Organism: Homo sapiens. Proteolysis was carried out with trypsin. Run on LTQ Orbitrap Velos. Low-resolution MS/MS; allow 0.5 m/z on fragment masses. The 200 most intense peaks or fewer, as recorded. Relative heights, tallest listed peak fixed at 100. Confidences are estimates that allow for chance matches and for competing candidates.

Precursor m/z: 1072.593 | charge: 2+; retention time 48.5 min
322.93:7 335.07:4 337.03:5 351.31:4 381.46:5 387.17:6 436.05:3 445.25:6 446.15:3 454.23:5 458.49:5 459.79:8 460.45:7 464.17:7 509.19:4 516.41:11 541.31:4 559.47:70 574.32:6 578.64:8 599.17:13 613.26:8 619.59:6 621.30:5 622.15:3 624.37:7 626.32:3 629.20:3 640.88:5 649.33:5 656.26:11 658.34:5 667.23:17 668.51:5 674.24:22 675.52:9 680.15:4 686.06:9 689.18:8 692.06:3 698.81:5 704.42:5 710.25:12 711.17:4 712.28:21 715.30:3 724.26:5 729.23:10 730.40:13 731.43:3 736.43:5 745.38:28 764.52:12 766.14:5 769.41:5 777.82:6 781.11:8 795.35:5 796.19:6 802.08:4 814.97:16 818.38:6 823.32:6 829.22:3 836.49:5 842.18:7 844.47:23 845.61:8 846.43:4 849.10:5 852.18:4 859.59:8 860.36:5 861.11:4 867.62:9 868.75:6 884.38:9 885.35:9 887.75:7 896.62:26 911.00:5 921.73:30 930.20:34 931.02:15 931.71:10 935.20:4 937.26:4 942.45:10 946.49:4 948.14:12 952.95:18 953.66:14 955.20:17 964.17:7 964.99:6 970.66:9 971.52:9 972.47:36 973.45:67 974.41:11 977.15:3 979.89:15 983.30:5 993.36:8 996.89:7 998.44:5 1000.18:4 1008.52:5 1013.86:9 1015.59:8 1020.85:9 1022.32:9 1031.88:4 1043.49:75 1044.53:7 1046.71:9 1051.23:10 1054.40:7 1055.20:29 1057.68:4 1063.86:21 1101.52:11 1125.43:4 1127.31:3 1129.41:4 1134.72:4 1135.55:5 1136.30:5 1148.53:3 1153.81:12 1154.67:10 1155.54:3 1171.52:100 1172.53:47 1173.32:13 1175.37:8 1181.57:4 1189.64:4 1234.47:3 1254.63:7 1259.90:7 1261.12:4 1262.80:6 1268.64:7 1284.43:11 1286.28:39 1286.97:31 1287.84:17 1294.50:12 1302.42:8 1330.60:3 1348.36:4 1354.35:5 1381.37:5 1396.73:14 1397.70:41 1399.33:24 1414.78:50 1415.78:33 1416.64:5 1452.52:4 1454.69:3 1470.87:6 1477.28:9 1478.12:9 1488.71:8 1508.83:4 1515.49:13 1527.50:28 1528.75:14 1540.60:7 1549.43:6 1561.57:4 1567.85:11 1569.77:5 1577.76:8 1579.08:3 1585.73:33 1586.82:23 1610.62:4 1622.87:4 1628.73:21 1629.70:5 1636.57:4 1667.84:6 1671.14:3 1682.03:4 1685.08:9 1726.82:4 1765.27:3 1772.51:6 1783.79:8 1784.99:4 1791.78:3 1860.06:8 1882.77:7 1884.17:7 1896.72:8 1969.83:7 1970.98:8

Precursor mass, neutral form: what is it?
2143.171 Da [(m/z − 1.00728) × 2].

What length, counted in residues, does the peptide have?
19 residues in total.

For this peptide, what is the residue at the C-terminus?
R = arginine.

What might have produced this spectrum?
(pyro)-QKLYTLQDKAQVADVVVSR
Certainty: very strong

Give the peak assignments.
335.07 [b3-H2O] | 516.41 [b4] | 541.31 [y5-H2O] | 559.47 [y5] | 599.17 [b5-H2O] | 656.26 [y6-H2O] | 674.24 [y6] | 712.28 [b6-H2O] | 730.40 [b6] | 731.43 [b6 13C] | 745.38 [y7] | 764.52 [y14++] | 814.97 [y15++] | 844.47 [y8] | 845.61 [y8 13C] | 896.62 [y16++] | 952.95 [y17++] | 972.47 [y9] | 973.45 [b8] | 974.41 [b8 13C] | 1043.49 [y10] | 1044.53 [y10 13C] | 1101.52 [b9] | 1171.52 [y11] | 1268.64 [y12-H2O] | 1286.28 [y12] | 1396.73 [y13-H2O] | 1397.70 [y13-NH3] | 1414.78 [y13] | 1415.78 [y13 13C] | 1567.85 [b14-H2O] | 1585.73 [b14] | 1586.82 [b14 13C] | 1628.73 [y15] | 1629.70 [y15 13C] | 1667.84 [b15-NH3] | 1783.79 [b16] | 1791.78 [y16] | 1969.83 [b18] | 1970.98 [b18 13C]

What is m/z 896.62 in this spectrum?
The peak at m/z 896.62 comes from y16++, that is, the last 16 residues (YTLQDKAQVADVVVSR), charge 2+.

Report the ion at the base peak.
m/z 1171.52 corresponds to y11, i.e. the last 11 residues (KAQVADVVVSR), charge 1+.

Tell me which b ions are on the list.
b4, b6, b8, b9, b14, b16 and b18.

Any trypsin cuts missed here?
2; cleavage was missed after K2 and K9.